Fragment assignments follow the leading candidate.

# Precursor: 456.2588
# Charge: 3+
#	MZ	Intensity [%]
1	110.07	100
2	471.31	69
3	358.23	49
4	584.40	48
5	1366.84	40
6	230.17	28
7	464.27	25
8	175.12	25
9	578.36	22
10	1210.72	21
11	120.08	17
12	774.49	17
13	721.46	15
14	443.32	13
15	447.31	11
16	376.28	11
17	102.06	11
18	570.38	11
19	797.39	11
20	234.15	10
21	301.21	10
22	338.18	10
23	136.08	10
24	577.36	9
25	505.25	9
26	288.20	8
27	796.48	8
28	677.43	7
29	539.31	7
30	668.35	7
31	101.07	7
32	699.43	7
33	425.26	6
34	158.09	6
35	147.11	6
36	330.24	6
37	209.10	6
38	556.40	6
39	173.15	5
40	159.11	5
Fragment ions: 175.12 [y1+]; 288.20 [y2+]; 425.26 [y3+]; 539.31 [y4+]; 668.35 [y5+]; 797.39 [y6+]; 358.23 [b1+]; 471.31 [b2+]; 570.38 [b3+]; 699.43 [b4+]; 158.09 [y1-NH3+]; 330.24 [a1+]; 443.32 [a2+]; 101.07 [imm(Q)]; 102.06 [imm(E)]; 110.07 [imm(H)]; 230.17 [cleaved tag]
Top hit: [TMT6plex]-QLVEENHLR
Certainty: 99%
Molecular formula: C56[13C]4H100N17[15N]O18 | Mass error: -1.6 ppm | Matched intensity: 53% | Bond coverage: 8 of 8 | Taxon: Cupriavidus necator | Precursor neutral mass: 1365.755 Da | Order taken from the database: none

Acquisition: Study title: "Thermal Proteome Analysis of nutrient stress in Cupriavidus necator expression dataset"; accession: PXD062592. The sample material stems from Cupriavidus necator H16. Sample conditions: strain: H16; material: cells. Protease for the digest: trypsin. These spectra were measured on Q Exactive. The peak lists were processed by MaxQuant, which moves fragments of known charge to their 1+ m/z.